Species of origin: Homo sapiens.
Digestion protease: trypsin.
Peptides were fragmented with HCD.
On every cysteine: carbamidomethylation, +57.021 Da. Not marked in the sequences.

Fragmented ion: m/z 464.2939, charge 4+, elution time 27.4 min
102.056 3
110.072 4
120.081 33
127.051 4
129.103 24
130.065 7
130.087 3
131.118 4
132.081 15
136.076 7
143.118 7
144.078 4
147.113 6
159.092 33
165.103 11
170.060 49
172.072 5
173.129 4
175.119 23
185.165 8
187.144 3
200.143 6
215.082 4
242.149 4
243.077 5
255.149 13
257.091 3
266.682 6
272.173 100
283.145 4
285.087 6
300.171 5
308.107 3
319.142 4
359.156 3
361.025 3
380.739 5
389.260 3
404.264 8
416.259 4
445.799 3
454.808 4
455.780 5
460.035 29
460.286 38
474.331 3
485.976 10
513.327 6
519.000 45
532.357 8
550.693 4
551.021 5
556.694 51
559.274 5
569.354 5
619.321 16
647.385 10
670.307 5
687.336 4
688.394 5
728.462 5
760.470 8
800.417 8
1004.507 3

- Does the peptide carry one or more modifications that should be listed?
  No modifications to list.

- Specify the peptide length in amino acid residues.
  The peptide has 15 residues.

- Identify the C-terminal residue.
  Arginine, written R.

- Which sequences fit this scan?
  WLVLRINKALDKTKR
Confidence: very high

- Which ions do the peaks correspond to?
  175.119 (y1), 404.264 (y3), 532.357 (y4), 266.682 (y4^2), 647.385 (y5), 760.470 (y6), 380.739 (y6^2), 416.259 (y7^2), 728.462 (y12^2), 485.976 (y12^3), 519.000 (y13^3), 556.694 (y14^3), 300.171 (b2), 460.035 (p-NH3^4), 159.092 (imm(W)), 460.286 (p-NH3^4 isotope)

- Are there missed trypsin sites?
  Missed cleavages: 4; C-terminal to R5, K8, K12 and K14.

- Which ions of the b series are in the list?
  b2.

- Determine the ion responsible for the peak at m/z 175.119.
  The m/z 175.119 peak is y1, meaning the last residue (R), charge 1+.